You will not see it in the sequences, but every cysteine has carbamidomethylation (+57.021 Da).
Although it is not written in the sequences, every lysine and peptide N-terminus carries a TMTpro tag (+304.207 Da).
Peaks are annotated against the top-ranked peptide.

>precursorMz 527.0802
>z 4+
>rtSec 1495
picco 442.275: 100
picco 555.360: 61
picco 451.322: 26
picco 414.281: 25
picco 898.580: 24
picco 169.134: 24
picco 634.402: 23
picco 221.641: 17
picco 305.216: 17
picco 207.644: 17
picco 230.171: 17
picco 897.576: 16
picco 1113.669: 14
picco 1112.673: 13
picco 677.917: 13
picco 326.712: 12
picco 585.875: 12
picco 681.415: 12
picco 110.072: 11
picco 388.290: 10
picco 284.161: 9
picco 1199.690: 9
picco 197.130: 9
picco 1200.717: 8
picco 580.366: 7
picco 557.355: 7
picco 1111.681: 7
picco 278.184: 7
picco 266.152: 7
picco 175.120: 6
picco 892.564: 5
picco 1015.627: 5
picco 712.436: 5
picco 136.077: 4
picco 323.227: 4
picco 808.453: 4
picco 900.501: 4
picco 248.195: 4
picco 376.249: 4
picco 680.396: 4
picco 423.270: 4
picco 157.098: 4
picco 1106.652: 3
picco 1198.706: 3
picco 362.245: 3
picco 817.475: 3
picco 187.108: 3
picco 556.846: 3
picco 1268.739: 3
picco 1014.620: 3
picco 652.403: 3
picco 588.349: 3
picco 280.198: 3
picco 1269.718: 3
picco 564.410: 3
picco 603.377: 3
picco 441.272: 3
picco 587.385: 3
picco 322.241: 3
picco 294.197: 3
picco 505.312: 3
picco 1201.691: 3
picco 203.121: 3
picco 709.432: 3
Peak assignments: y1 (451.322), y2 (580.366), y3 (681.415), y5^2 (585.875), y6^2 (634.402), y6^3 (423.270), y7^2 (677.917), b1 (442.275), b1^2 (221.641), b2 (555.360), b2^2 (278.184), b3^2 (326.712), b4^2 (376.249), a1 (414.281), internal PV-CO (169.134), internal VS (187.108), internal PV (197.130), internal PVS-H2O (266.152), internal PVS (284.161), internal PGK (587.385), internal PGKTE (817.475), Imm-H (110.072), intact tag (305.216)
Possible peptides:
* HLPVSPGKTEK: 99%
PTMs: only the fixed ones
Chemical formula: C77[13C]21H164N18[15N]6O25
Monoisotopic mass: 2104.2826 Da
Matched intensity: 62%
Bond coverage: 9 of 10
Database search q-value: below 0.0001
Protein: Ankyrin-2 (Ank2, Q8C8R3)
Protein positions: 1921-1931
Precursor neutral mass: 2104.292 Da
Order not fixed by the main ion series: G7-K8

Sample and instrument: Sample from Mus musculus. Protein cleavage by trypsin. Instrument | Orbitrap Fusion Lumos.